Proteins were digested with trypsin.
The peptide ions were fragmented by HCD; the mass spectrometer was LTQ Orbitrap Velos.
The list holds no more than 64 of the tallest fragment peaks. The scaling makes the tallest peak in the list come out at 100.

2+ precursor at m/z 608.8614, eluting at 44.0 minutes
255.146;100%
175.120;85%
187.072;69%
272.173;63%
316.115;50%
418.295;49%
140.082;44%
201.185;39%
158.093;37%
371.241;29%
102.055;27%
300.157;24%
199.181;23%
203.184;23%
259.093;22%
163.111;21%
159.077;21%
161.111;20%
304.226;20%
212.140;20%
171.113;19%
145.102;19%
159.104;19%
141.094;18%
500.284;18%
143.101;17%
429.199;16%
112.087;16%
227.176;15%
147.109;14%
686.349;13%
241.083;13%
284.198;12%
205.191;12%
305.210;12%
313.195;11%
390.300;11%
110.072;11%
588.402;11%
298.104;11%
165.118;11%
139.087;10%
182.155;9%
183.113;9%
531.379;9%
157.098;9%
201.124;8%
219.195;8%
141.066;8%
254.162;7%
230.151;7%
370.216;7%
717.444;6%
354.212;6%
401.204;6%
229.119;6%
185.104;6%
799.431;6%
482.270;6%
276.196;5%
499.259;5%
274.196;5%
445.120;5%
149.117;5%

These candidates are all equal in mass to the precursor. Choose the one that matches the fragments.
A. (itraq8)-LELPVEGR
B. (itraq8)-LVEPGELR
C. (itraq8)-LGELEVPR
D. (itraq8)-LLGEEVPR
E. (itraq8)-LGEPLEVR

The peptide is (itraq8)-LLGEEVPR (D). Matched b and y ions stand at 3 for A, 3 for B, 7 for C, 10 for D and 4 for E.

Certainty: 0.99
Peak identities:
Imm-E: 102.06
Imm-R-NH3: 112.09
y1-NH3: 158.09
y1: 175.12
y2-H2O: 254.16
y2-NH3: 255.15
y2: 272.17
int GEE-H2O: 298.10
int LGE: 300.16
cleaved tag: 305.21
int GEE: 316.12
y3-NH3: 354.21
y3: 371.24
a1: 390.30
b1: 418.30
int LGEE: 429.20
y4-H2O: 482.27
y4: 500.28
b2: 531.38
b3: 588.40
y6: 686.35
b4: 717.44
y7: 799.43